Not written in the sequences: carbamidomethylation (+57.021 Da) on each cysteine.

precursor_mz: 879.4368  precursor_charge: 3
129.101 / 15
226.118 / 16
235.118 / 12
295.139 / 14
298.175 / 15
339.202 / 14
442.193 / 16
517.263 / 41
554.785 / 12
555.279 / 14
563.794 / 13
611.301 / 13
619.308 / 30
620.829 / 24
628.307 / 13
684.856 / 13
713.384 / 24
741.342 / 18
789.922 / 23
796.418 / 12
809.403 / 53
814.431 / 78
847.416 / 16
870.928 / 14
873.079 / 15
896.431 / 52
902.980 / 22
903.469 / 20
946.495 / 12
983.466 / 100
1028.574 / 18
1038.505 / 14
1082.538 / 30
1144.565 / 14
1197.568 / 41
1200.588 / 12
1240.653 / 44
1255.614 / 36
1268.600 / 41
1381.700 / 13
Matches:
  KSTEAPVTPNTEIADVSSPTSDYVK, probability 0.99
Mods: none
Molecular formula: C113H182N28O44
Mass error: +0.8 ppm
Share of listed intensity explained: 69%
Neutral mass: 2635.289 Da
What each peak is: 129.101 [y1-H2O], 298.175 [PVT internal], 442.193 [PNTE internal], 517.263 [b5], 554.785 [b11-H2O++], 555.279 [b11-NH3++], 563.794 [b11++], 611.301 [y5], 619.308 [b12-H2O++], 628.307 [b12++], 684.856 [b13++], 713.384 [b7], 796.418 [b8-H2O], 809.403 [y7], 814.431 [b8], 870.928 [b17++], 896.431 [y8], 983.466 [y9], 1082.538 [y10], 1197.568 [y11], 1255.614 [b12], 1268.600 [y12], 1381.700 [y13]

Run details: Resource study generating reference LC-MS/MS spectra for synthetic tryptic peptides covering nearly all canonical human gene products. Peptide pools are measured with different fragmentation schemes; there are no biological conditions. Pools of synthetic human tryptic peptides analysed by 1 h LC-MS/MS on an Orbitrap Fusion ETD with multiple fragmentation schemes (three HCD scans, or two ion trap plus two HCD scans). Sample conditions: run type: standard. The experiment used HCD for fragmentation. Material: synthetic peptides.